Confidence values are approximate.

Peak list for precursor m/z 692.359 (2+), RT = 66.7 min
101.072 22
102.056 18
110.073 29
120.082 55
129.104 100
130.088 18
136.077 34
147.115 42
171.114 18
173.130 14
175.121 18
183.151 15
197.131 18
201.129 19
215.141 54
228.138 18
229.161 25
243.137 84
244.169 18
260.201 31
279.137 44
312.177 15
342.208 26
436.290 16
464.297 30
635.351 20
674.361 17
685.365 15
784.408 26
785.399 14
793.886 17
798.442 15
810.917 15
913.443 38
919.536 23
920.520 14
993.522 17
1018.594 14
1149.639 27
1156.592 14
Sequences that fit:
1. GGLDKEFSDIFR (leaning)
Precursor neutral mass: 1382.703 Da
What each peak is:
102.06: immonium E
120.08: immonium F
175.12: y1
228.14: b3
784.41: y6
913.44: y7

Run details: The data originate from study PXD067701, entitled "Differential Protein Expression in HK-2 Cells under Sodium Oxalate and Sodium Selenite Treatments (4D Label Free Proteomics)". The sample is from Homo sapiens. The proteins underwent trypsin digestion. The peptide ions were fragmented by HCD; the mass spectrometer was Q Exactive.